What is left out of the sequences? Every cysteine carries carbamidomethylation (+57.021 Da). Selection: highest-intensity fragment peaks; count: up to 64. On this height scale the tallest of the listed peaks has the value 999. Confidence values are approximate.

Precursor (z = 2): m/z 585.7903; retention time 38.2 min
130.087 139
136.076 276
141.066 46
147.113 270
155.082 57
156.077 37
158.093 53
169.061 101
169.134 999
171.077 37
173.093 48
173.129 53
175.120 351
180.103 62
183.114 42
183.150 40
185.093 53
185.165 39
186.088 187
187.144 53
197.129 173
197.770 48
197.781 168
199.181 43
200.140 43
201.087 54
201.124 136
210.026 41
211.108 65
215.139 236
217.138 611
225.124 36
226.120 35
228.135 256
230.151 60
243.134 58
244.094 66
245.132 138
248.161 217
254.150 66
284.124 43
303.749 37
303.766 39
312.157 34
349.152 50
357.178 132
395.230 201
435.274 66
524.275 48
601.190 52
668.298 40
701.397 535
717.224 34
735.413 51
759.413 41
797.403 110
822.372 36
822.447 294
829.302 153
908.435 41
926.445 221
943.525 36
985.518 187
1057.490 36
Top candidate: LMEATTEFTK
Reliability: confident
PTMs: none | Matched intensity: 26% | Cleavages seen: 7 of 9 | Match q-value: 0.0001 | Measured neutral mass: 1169.566 Da | Order not shown by the fragments: A4-T6
Ion assignments: 147.113: y1, 248.161: y2, 395.230: y3, 524.275: y4, 797.403: y7, 926.445: y8, 1057.490: y9, 245.132: b2, 130.087: y1-NH3, 230.151: y2-H2O, 908.435: y8-H2O, 217.138: a2

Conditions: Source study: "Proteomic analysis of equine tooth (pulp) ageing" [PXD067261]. Organism of origin: Equus caballus. Conditions of this sample: material: dental pulp of cheek tooth; extract: guanidine hydrochloride extract. Cleaved with trypsin. The instrument was Q Exactive HF.